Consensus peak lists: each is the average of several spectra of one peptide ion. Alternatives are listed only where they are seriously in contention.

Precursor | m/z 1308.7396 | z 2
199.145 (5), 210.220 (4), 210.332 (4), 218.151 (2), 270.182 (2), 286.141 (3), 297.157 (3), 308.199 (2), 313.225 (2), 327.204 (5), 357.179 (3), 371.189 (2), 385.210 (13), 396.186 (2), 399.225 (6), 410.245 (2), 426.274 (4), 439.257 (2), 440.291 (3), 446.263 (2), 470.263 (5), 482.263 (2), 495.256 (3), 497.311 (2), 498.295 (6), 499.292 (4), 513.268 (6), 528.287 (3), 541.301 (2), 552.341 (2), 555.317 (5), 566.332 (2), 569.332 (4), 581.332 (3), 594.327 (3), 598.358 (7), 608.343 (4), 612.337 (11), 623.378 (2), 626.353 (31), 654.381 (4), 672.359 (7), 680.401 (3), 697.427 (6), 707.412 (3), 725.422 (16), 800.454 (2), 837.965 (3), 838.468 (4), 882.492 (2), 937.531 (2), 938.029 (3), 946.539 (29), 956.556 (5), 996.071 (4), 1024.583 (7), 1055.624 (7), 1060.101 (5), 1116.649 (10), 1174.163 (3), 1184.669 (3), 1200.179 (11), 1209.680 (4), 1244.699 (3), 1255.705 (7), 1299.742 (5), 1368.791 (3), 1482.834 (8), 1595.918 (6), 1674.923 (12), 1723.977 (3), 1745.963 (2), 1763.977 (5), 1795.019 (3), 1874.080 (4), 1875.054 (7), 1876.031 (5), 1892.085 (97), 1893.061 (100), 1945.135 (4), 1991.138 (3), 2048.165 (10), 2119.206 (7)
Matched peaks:
| m/z | ion |
|---|---|
| 218.151 | y2 +AK |
| 446.263 | y4 +LD |
| 672.359 | y6 +PE |
| 800.454 | y7 +K |
| 956.556 | y8 +R |
| 1055.624 | y9 +V |
| 1184.669 | y10 +E |
| 1255.705 | y11 +A |
| 1368.791 | y12 +I |
| 1482.834 | y13 +N |
| 1595.918 | y14 +I |
| 1723.977 | y15 +Q |
| 1795.019 | y16 +A |
| 946.539 | y17²⁺ +P |
| 1991.138 | y18 +V |
| 996.071 | y18²⁺ |
| 2048.165 | y19 +G |
| 1024.583 | y19²⁺ |
| 2119.206 | y20 +A |
| 1060.101 | y20²⁺ |
| 1116.649 | y21²⁺ +I |
| 1174.163 | y22²⁺ +D |
| 1209.680 | y23²⁺ +A |
| 199.145 | b2 +VV |
| 270.182 | b3 +A |
| 385.210 | b4 +D |
| 498.295 | b5 +I |
| 569.332 | b6 +A |
| 626.353 | b7 +G |
| 725.422 | b8 +V |
| 1945.135 | b19 |
| 1200.179 | b23²⁺ |
| 1875.054 | y17-NH3 |
| 937.531 | y17-H2O²⁺ |
| 938.029 | y17-NH3²⁺ |
| 608.343 | b7-H2O |
| 707.412 | b8-H2O |
| 598.358 | a7 |
| 697.427 | a8 |
| 1299.742 | prec-H2O²⁺ |
| 286.141 | int(VAD) |
| 297.157 | int(PAQ) |
| 357.179 | int(DIAG) |
| 371.189 | int(ADIA) |
| 399.225 | int(VADI) |
| 410.245 | int(PAQI) |
| 499.292 | b5 iso1 |
| 1876.031 | y17-NH3 iso1 |
Peptide call: VVADIAGVPAQINIAEVRKPELDAK
Confidence: secure
Modifications: none; Calculated mass: 2615.4647 Da; Bond coverage: 20 of 24; Source protein: Small ribosomal subunit protein uS3 (rpsC, P0A7V3); Taxon: Escherichia coli; Residues whose order the peaks leave open: P20-E21, L22-D23, A24-K25

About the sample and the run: The sample was prepared from Escherichia coli. The fragmentation method was HCD.